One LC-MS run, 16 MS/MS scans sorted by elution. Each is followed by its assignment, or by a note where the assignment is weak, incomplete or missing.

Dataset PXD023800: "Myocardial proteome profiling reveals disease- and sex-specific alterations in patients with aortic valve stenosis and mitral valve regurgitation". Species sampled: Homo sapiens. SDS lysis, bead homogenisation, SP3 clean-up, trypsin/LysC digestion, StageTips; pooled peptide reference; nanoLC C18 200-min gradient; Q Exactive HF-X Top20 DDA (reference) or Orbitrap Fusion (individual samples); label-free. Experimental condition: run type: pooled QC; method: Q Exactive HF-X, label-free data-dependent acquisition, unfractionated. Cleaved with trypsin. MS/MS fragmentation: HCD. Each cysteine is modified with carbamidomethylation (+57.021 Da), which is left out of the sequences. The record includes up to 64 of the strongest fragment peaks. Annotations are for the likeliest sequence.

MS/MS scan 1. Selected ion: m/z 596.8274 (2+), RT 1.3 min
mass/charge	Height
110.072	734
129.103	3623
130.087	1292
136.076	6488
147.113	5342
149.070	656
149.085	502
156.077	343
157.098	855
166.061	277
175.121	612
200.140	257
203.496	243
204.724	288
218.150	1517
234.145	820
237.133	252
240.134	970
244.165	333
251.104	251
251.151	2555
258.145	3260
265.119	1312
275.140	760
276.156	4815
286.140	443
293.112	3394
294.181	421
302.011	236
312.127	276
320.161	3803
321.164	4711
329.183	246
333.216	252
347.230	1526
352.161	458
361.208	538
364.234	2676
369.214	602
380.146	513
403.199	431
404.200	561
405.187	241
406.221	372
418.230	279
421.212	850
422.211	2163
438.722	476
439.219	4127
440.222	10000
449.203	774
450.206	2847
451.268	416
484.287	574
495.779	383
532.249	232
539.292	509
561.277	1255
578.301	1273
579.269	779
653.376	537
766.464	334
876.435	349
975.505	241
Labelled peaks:
110.072  immonium H
129.103  y1-H2O
130.087  y1-NH3
147.113  y1
200.140  y2-H2O
218.150  y2
403.199  b7++
438.722  b8++
495.779  y9++
653.376  y6
766.464  y7
876.435  b8
975.505  b9
Potential peptides:
  TTSHLHQAVAK - 0.85
PTMs: none
Chemical formula: C51H85N17O16
Matched intensity: 18%
Precursor neutral mass: 1191.640 Da
Peptide ends: one end was not made by the enzyme

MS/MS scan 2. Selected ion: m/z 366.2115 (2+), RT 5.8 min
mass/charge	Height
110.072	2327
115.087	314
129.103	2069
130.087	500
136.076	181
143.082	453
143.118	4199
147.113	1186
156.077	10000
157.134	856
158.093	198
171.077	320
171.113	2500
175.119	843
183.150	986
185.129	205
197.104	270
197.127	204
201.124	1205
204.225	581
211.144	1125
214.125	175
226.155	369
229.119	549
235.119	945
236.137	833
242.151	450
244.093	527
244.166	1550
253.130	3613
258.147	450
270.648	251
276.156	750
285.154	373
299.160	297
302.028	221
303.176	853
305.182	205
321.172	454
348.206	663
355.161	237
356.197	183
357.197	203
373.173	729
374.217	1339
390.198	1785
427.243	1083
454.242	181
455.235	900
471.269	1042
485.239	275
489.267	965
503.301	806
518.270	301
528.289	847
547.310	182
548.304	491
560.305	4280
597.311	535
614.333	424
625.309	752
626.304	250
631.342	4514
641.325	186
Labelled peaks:
129.103  y1-H2O
130.087  y1-NH3
143.118  a2
147.113  y1
171.113  b2
242.151  b3
258.147  y2-H2O
276.156  y2
285.154  int AVN
357.197  parent-NH3++
373.173  y3-NH3
390.198  y3
489.267  y4
560.305  y5
631.342  y6
Potential peptides:
  VAAVNEK picked at isotope +1 - 0.99
PTMs: none
Chemical formula: C31H55N9O11
Matched intensity: 38%
Precursor neutral mass: 730.408 Da (M+1 peak)

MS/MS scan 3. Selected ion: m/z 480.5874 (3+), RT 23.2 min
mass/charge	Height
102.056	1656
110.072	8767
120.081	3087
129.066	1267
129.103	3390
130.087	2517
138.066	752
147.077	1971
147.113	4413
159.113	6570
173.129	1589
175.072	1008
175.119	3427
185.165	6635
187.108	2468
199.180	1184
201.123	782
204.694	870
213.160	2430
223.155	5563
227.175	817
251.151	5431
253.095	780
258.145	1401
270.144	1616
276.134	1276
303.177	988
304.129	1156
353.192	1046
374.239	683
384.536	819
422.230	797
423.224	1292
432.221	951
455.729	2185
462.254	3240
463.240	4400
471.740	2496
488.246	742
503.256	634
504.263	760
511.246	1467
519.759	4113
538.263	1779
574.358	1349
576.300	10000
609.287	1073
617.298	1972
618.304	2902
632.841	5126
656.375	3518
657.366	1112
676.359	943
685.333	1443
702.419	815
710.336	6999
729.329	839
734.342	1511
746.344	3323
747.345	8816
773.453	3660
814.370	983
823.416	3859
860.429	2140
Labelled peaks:
102.056  immonium E
110.072  immonium H
147.077  a2
175.072  b2
175.119  y1
270.144  b3-H2O
384.536  y9+++
422.230  y10+++
455.729  y7++
488.246  y4
511.246  y8-NH3++
519.759  y8++
576.300  y9++
632.841  y10++
676.359  y11++
Potential peptides:
  SSILQHERPTDR picked at isotope +1 - 0.99
PTMs: none
Chemical formula: C59H99N21O21
Matched intensity: 27%
Precursor neutral mass: 1438.740 Da (M+1 peak)

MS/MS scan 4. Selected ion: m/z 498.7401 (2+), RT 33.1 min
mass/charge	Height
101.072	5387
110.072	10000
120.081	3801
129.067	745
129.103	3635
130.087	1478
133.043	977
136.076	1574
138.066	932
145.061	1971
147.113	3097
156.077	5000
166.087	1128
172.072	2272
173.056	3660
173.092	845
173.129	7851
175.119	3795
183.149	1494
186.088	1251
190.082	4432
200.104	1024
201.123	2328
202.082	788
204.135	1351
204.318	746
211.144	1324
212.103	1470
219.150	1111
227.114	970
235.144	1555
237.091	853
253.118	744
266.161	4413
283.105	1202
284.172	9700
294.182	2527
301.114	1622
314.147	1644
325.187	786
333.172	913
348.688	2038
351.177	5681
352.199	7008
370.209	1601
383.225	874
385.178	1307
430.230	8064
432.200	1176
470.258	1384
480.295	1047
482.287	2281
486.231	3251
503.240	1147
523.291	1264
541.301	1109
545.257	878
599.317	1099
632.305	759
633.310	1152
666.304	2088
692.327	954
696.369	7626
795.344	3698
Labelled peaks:
101.072  immonium Q
110.072  immonium H
138.066  y1-H2O
145.061  a2
156.077  y1
173.056  b2
227.114  y2
283.105  b3-H2O
301.114  b3
314.147  y3
348.688  y7++
486.231  y5
541.301  int PLTASA
599.317  y6
666.304  b7-NH3
696.369  y7
Potential peptides:
  DGQPLTASAH - 0.99
PTMs: none
Chemical formula: C41H65N13O16
Matched intensity: 31%
Precursor neutral mass: 995.466 Da
Peptide ends: one end was not made by the enzyme

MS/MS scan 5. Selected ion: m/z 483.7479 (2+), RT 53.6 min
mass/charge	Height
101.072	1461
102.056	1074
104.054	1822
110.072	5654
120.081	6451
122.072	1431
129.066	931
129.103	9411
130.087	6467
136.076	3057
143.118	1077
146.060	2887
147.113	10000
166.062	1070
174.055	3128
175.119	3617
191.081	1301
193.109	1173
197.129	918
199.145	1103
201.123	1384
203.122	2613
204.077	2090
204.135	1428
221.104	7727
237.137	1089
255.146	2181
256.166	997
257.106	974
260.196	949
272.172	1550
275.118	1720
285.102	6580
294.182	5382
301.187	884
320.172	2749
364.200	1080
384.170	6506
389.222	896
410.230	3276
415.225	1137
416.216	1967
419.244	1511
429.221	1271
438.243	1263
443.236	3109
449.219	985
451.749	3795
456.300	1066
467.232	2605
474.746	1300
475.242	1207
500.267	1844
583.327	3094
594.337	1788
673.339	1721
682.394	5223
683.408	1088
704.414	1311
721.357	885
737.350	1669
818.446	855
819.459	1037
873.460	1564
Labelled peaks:
104.054  immonium M
110.072  immonium H
120.081  immonium F
129.103  y1-H2O
130.087  y1-NH3
147.113  y1
199.145  int VV
221.104  b2-CH4SO
237.137  int HV
257.106  a2
285.102  b2
294.182  y2
320.172  b3-CH4SO
384.170  b3
389.222  int VVW[Trp->Kynurenin]
410.230  y6++
419.244  b4-CH4SO
451.749  parent-CH4SO++
467.232  y3-NH3
474.746  parent-H2O++
583.327  y4
682.394  y5
819.459  y6
Potential peptides:
  M[Oxidation]HVVW[Trp->Kynurenin]FK - 0.90
PTMs: oxidation on M1 and oxidation to kynurenine on W5
Chemical formula: C46H67N11O10S
Matched intensity: 59%
Precursor neutral mass: 965.481 Da

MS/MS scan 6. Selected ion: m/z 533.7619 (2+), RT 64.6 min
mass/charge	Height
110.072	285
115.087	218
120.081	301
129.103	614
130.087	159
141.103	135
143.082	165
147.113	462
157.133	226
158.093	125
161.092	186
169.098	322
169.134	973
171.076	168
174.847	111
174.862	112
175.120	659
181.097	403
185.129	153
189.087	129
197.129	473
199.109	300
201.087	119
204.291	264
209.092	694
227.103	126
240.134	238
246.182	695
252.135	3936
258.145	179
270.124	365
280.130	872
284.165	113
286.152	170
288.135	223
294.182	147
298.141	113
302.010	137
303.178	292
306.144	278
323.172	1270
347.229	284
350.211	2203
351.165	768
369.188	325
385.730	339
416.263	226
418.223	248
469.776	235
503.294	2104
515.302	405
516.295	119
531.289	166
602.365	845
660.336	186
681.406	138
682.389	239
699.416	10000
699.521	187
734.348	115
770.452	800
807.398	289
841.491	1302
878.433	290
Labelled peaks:
120.081  immonium F
158.093  y1-NH3
161.092  a2
171.076  b2-H2O
175.120  y1
189.087  b2
286.152  y2-H2O
531.289  y4
660.336  y5
807.398  y6
878.433  y7
Potential peptides:
  TSAFELNER - 0.85
PTMs: none
Chemical formula: C45H71N13O17
Matched intensity: 7%
Precursor neutral mass: 1065.509 Da
Peptide ends: one end was not made by the enzyme

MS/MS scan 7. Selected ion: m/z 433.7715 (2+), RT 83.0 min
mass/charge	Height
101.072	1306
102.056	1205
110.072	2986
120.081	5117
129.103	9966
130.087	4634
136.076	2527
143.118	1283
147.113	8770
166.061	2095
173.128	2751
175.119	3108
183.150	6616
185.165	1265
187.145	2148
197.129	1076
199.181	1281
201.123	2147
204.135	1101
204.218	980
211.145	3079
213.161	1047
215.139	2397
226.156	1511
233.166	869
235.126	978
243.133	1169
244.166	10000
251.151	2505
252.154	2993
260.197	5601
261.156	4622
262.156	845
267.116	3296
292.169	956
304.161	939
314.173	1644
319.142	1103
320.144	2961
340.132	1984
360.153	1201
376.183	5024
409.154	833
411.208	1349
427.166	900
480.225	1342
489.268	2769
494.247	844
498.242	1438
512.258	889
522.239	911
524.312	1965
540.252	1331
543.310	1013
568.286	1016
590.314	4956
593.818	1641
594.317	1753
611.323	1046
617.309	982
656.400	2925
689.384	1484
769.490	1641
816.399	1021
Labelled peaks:
102.056  immonium E
129.103  y1-H2O
130.087  y1-NH3
147.113  y1
183.150  a2
211.145  b2
226.156  y2-H2O
244.166  y2
314.173  int LEA
524.312  b5
543.310  y5
656.400  y6
769.490  y7
Potential peptides:
  PLLEAVPK - 0.99
PTMs: none
Chemical formula: C41H71N9O11
Matched intensity: 36%
Precursor neutral mass: 865.528 Da
Peptide ends: one end was not made by the enzyme

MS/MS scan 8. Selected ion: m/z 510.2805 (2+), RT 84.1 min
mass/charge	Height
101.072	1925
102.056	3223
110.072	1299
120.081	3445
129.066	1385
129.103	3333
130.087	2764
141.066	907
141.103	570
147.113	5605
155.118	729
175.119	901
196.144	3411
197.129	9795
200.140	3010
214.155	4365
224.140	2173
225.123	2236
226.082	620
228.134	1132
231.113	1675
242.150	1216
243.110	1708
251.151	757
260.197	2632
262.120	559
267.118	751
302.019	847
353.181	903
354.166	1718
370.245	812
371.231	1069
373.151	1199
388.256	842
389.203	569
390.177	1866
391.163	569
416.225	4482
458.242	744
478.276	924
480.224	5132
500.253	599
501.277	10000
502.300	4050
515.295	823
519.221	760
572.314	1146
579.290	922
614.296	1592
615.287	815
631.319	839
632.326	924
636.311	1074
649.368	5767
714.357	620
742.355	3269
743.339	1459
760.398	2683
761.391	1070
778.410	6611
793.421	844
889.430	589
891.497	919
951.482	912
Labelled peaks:
101.072  a1
102.056  immonium E
120.081  immonium F
129.103  y1-H2O
130.087  y1-NH3
147.113  y1
214.155  a2
224.140  b2-H2O
225.123  b2-NH3
242.150  b2
243.110  int NQ
260.197  y2
262.120  int FN
353.181  b3-H2O
354.166  b3-NH3
370.245  y3-H2O
371.231  y3-NH3
373.151  int EFN-H2O
388.256  y3
390.177  int FNQ
391.163  int EFN
500.253  b4-H2O
501.277  parent-H2O++
502.300  y4
519.221  int EFNQ
614.296  b5-H2O
649.368  y5
742.355  b6-H2O
743.339  b6-NH3
760.398  y6-H2O
761.391  y6-NH3
778.410  y6
891.497  y7
Potential peptides:
  QLEFNQIK - 0.99
PTMs: none
Chemical formula: C46H74N12O14
Matched intensity: 63%
Precursor neutral mass: 1018.546 Da
Peptide ends: one end was not made by the enzyme

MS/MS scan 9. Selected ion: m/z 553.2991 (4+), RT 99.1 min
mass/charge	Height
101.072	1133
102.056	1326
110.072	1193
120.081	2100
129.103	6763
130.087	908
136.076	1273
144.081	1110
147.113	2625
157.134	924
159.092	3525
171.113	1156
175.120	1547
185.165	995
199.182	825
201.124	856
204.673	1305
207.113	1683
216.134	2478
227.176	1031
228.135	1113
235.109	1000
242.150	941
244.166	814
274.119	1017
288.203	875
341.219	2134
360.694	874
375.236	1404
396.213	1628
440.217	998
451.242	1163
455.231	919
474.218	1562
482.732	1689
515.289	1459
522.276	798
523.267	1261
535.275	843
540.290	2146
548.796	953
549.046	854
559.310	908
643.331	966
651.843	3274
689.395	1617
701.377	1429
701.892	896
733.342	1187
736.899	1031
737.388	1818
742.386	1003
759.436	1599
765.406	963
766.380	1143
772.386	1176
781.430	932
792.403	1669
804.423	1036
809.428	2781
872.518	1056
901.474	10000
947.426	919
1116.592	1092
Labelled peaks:
101.072  a1
159.092  immonium W
171.113  int AV
175.120  y1
201.124  int LS
216.134  int SK
228.135  int NL
274.119  int WS
288.203  y2
360.694  b7-H2O++
375.236  y3
396.213  b8-H2O++
451.242  y8++
515.289  y9++
522.276  b5-H2O
523.267  b5-NH3
540.290  b5
548.796  parent-H2O++++
549.046  parent-NH3++++
643.331  y11-NH3++
651.843  y11++
689.395  y6
701.377  y12++
736.899  y13++
781.430  a8
792.403  b8-NH3
804.423  y7
809.428  b8
901.474  y8
Potential peptides:
  QGRPTPTAVWSKPDSNLSLR - 0.99
PTMs: none
Chemical formula: C96H156N30O30
Matched intensity: 51%
Precursor neutral mass: 2209.167 Da
Peptide ends: one end was not made by the enzyme

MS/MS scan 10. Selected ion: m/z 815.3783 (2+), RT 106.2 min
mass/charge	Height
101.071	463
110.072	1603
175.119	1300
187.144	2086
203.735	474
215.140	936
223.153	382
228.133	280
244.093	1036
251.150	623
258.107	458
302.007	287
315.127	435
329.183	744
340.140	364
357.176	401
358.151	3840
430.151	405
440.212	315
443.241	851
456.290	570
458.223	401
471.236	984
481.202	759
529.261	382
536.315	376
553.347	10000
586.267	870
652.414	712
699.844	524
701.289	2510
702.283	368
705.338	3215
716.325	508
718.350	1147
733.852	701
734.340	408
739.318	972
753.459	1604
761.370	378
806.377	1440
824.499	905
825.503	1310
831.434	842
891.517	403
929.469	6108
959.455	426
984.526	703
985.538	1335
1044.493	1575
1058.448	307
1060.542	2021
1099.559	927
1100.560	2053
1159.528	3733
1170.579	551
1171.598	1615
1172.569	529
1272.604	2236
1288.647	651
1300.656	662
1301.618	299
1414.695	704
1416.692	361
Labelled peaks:
101.071  immonium Q
110.072  immonium H
175.119  y1
223.153  int HL-CO
251.150  int HL
258.107  int QE
340.140  b3-H2O
358.151  b3
443.241  a4
458.223  int SQEI
471.236  b4
481.202  int HLDD
529.261  y4-NH3
586.267  b5
701.289  b6
705.338  y12++
733.852  y13++
761.370  y6
806.377  parent-H2O++
929.469  y8
1044.493  y9
1159.528  y10
1272.604  y11
Potential peptides:
  YGHLDDPASQEIER - 0.99
PTMs: none
Chemical formula: C69H104N20O26
Matched intensity: 46%
Precursor neutral mass: 1628.742 Da
Peptide ends: one end was not made by the enzyme

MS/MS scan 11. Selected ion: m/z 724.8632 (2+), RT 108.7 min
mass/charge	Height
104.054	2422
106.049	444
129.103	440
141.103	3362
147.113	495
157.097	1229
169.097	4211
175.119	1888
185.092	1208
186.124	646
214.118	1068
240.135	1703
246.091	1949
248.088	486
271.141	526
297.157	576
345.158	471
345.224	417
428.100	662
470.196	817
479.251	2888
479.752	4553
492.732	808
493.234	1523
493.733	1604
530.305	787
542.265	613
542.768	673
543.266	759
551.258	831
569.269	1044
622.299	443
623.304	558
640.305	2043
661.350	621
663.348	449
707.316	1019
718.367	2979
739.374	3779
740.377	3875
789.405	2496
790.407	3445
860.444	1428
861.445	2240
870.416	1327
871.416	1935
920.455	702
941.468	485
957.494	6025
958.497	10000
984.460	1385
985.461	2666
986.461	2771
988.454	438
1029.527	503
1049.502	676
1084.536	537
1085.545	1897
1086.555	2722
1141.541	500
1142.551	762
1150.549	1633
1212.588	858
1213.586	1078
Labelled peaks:
129.103  y1-H2O
147.113  y1
157.097  a2
185.092  b2
920.455  y8
1049.502  y9
1150.549  y10
Potential peptides:
  SPITETEDSVLEK picked at isotope +1 - 0.75
Precursor neutral mass: 1447.712 Da (M+1 peak)

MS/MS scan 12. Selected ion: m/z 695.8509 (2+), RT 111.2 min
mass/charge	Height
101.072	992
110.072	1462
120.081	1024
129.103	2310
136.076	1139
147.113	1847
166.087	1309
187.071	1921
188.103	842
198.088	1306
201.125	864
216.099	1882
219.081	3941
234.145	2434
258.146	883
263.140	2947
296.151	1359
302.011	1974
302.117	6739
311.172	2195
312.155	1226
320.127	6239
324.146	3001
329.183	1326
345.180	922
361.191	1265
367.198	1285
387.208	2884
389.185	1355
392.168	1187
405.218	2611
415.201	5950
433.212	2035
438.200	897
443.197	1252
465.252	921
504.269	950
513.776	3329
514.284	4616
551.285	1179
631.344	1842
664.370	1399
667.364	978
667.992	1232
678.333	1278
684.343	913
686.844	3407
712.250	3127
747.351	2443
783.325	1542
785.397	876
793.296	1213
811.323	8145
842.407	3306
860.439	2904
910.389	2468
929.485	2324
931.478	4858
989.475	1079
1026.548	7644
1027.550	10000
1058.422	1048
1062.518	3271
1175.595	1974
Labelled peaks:
101.072  a1
129.103  y1-H2O
147.113  y1
188.103  a2
198.088  b2-H2O
216.099  b2
258.146  y2-H2O
311.172  b3-H2O
312.155  b3-NH3
329.183  b3
443.197  b4-NH3
504.269  y4
686.844  parent-H2O++
747.351  y6
860.439  y7
931.478  y8
1062.518  y9
1175.595  y10
Potential peptides:
  QSIMAIQN[Deamidated]EVEK - 0.75
  QSIMAIQ[Deamidated]NEVEK - 0.25
Precursor neutral mass: 1389.687 Da

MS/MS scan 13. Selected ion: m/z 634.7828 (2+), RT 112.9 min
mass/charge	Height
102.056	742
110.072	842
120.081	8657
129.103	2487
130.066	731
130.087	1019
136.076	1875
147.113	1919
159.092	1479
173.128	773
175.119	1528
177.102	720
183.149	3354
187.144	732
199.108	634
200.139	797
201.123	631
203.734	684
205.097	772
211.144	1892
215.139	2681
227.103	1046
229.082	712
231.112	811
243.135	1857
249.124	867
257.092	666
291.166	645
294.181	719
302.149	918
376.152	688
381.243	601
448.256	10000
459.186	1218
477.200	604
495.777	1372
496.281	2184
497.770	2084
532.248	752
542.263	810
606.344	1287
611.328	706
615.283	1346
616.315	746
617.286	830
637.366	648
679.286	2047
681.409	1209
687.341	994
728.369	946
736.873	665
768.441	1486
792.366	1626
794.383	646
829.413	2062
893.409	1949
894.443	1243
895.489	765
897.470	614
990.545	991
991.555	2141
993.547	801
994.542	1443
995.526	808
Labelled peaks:
102.056  immonium E
120.081  immonium F
175.119  y1
229.082  b2
376.152  b3
459.186  b4-H2O
477.200  b4
532.248  y4
615.283  y5-CH4SO
679.286  y5
728.369  y6-CH4SO
792.366  y6
829.413  y7-CH4SO
893.409  y7
Potential peptides:
  [Formyl]-EAFTIM[Oxidation]DQNR - 0.60
  [Formyl]-EAFTLM[Oxidation]DQNR - 0.30
Precursor neutral mass: 1267.551 Da

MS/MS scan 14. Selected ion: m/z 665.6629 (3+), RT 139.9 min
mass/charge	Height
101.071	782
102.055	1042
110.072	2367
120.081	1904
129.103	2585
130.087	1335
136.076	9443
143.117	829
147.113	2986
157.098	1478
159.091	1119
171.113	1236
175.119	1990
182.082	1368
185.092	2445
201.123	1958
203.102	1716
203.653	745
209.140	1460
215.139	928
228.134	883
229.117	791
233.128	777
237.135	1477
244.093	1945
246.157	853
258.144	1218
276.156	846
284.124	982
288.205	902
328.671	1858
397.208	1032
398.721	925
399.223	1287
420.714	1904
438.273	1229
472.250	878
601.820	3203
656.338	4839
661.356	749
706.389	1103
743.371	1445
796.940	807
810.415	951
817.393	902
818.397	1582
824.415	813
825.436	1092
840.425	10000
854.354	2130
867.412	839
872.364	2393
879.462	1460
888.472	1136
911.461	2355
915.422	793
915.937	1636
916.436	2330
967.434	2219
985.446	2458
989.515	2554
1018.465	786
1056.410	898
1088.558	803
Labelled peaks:
102.055  immonium E
175.119  y1
185.092  a2
246.157  y2
258.144  int GSL
284.124  b3
328.671  y6++
397.208  b4
420.714  y8++
472.250  y4
656.338  y6
743.371  y7
840.425  y8
854.354  b9-H2O
872.364  b9
911.461  y9
967.434  b10-H2O
985.446  b10
Potential peptides:
  DPALDTN[Deamidated]GSLVAPSPSPEAR - 0.90
PTMs: deamidation on N7
Chemical formula: C84H135N23O33
Matched intensity: 38%
Precursor neutral mass: 1993.967 Da

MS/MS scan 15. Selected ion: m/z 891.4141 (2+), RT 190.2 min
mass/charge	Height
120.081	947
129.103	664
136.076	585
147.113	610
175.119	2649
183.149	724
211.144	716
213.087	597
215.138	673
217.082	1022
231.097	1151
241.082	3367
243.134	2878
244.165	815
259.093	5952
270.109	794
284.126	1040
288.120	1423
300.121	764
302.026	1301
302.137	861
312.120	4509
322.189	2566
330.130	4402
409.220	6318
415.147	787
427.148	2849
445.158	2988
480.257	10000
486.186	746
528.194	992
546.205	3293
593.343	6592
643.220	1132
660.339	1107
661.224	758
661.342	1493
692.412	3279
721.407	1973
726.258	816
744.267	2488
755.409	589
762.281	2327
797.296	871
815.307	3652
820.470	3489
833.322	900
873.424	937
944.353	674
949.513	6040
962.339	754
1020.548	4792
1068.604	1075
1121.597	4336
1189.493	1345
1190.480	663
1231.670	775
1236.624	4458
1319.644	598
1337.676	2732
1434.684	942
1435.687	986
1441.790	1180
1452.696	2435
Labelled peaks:
120.081  immonium F
175.119  y1
217.082  int DT
231.097  a2
241.082  b2-H2O
259.093  b2
270.109  int TAD-H2O
288.120  int TAD
302.137  a3
312.120  b3-H2O
322.189  y2
330.130  b3
409.220  y3
427.148  b4-H2O
445.158  b4
480.257  y4
528.194  b5-H2O
546.205  b5
593.343  y5
643.220  b6-H2O
660.339  y12-H2O++
692.412  y6
744.267  b7-H2O
762.281  b7
815.307  b8-H2O
820.470  y7
833.322  b8
944.353  b9-H2O
949.513  y8
1020.548  y9
1121.597  y10
1189.493  b11
1236.624  y11
1337.676  y12
1434.684  y13-H2O
1435.687  y13-NH3
1452.696  y13
Potential peptides:
  [Formyl]-ETADTDTAEQVIASFR - 0.80
  ET[Formyl]ADTDTAEQVIASFR - 0.05
Precursor neutral mass: 1780.814 Da

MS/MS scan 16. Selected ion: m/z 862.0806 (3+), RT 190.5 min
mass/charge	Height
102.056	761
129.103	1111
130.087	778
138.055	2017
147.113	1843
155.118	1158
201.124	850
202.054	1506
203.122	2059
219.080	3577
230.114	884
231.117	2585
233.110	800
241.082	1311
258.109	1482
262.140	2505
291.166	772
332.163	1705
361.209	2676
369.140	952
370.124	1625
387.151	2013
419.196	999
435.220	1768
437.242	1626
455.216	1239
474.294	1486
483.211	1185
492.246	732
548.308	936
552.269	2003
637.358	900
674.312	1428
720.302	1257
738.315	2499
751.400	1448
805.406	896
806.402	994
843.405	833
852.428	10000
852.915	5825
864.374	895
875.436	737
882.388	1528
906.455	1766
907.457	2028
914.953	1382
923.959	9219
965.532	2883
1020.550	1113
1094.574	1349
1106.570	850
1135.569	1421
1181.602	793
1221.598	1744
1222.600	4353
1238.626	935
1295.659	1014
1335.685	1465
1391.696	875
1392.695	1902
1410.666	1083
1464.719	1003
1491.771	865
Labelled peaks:
102.056  immonium E
129.103  y1-H2O
130.087  y1-NH3
147.113  y1
219.080  b2
262.140  y2
332.163  b3
361.209  y3
419.196  b4
437.242  int EPPL
455.216  int PLED
474.294  y4
492.246  int ITNY
552.269  int PPLED
637.358  y5
674.312  b6-CH4SO
720.302  b6-H2O
738.315  b6
751.400  y6
875.436  y16++
914.953  y17-H2O++
923.959  y17++
965.532  y8
1094.574  y9
1181.602  y10
1221.598  y11-NH3
1238.626  y11
1295.659  y12
1410.666  y13
Potential peptides:
  AM[Oxidation]LSW[Trp->Kynurenin]EPPLEDGGSEITNYIVDK - 0.90
PTMs: oxidation on M2 and oxidation to kynurenine on W5
Chemical formula: C113H174N26O41S
Matched intensity: 45%
Precursor neutral mass: 2583.220 Da